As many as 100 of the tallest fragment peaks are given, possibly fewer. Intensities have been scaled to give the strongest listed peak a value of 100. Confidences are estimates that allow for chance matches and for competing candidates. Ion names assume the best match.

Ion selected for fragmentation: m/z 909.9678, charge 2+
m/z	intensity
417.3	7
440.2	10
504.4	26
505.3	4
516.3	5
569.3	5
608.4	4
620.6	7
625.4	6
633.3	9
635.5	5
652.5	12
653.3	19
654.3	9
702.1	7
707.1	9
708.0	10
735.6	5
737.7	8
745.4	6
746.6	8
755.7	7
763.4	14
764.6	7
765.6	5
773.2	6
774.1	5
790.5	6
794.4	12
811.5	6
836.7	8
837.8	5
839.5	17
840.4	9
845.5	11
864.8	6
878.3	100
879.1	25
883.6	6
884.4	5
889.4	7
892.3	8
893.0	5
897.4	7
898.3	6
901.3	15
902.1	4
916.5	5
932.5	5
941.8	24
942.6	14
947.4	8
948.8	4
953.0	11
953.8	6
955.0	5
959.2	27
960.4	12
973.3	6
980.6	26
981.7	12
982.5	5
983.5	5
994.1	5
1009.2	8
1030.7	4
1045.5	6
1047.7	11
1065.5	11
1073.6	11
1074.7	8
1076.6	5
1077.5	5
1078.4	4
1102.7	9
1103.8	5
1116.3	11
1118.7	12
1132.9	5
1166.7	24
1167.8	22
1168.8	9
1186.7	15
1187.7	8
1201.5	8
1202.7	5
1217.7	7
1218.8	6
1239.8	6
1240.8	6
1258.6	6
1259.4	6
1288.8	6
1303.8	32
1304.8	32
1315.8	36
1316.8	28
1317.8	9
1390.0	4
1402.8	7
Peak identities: 504.4 is y4, 633.3 is y5 +E, 746.6 is y6 +L, 980.6 is y8 +AY, 1166.7 is y9 +W, 1303.8 is y10 +H, 652.5 is y10++, 1402.8 is y11 +V, 417.3 is b4, 516.3 is b5 +V, 653.3 is b6 +H, 839.5 is b7 +W, 1073.6 is b9 +AY, 1186.7 is b10 +L, 1315.8 is b11 +E, 707.1 is b12++ +P, 635.5 is b6-H2O, 625.4 is a6, 811.5 is a7, 901.3 is prec-H2O++, 505.3 is y4 13C, 654.3 is b6 13C, 840.4 is b7 13C, 981.7 is y8 13C, 1074.7 is b9 13C, 1167.8 is y9 13C, 1187.7 is b10 13C, 1304.8 is y10 13C, 1316.8 is b11 13C
Ranked matches:
- TMIAVHWAYLEPM[Oxidation]LK, 99%
Mods: oxidation on M13
Precursor error: +0.1 ppm
Intensity explained: 40%
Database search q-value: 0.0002
From protein: Fe-assimilating protein 1 (h43, Q9LD42)
Position in protein: 281-295

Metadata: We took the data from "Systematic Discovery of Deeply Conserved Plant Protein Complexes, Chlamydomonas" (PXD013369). The sample originates from Chlamydomonas reinhardtii. Experimental condition: run type: fraction series; strain: UTEX 2337 (cell wall-less); material: whole cells; extract: nuclear extract (CelLytic PN kit); method: size exclusion fractionation (BioSep-SEC-s4000), Orbitrap Fusion; fraction: 27. Proteins were digested with trypsin. Fragments were measured at unit resolution, so match them within 0.5 m/z.